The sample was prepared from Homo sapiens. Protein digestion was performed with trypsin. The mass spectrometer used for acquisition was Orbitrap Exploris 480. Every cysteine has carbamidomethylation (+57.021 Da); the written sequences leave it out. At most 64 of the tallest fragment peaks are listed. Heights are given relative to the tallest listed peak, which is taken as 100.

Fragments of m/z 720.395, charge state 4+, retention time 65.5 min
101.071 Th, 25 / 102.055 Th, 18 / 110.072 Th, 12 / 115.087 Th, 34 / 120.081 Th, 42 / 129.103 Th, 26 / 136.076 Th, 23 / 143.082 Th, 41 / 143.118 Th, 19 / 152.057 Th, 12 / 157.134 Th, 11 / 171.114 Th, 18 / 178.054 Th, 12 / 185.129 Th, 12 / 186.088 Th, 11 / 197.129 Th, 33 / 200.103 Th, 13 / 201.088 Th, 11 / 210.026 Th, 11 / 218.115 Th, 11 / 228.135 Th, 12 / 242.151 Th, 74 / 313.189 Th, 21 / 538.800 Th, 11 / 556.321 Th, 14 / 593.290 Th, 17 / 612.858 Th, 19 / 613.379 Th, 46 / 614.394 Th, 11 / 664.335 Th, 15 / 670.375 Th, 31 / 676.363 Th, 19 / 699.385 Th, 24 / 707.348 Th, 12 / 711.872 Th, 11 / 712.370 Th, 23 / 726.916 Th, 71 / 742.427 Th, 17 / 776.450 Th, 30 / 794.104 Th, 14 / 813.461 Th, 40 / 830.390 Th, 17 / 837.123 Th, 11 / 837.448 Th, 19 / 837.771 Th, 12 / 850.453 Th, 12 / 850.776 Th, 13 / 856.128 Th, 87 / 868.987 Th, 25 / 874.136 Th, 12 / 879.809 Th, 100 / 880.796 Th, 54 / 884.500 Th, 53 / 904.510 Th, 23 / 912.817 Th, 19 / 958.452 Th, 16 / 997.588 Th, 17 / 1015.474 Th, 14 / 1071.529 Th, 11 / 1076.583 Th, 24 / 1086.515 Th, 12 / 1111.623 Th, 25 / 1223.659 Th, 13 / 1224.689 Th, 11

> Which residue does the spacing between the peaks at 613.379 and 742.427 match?
The interval measures 129.048 and matches glutamate (E), residue mass 129.043.

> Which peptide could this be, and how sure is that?
AAVAGEDGRMIAGQVLDINLAAEPKVNR (prob. 99%)

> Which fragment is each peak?
immonium Q (101.071), immonium E (102.055), a2 (115.087), b2 (143.082), internal AV-CO (143.118), internal IA-CO (157.134), internal AV (171.114), internal IA (185.129), internal GQ (186.088), internal AE (201.088), internal QV (228.135), b3 (242.151), b4 (313.189), y10 2+ (556.321), y11 2+ (612.858), y5 (613.379), b14 2+ (664.335), y12 2+ (670.375), y13 2+ (726.916), y6 (742.427), y14 2+ (776.450), y22 3+ (794.104), y7 (813.461), y23 3+ (837.123), y24 3+ (856.128), y16 2+ (868.987), y25 3+ (879.809), y8 (884.500), y17 2+ (904.510), y26 3+ (912.817), b10 (958.452), y9 (997.588), b11 (1071.529), y10 (1111.623), y11 (1224.689)

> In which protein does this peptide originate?
Heterogeneous nuclear ribonucleoproteins C1/C2 (HNRNPC, P07910), residues 65 to 92.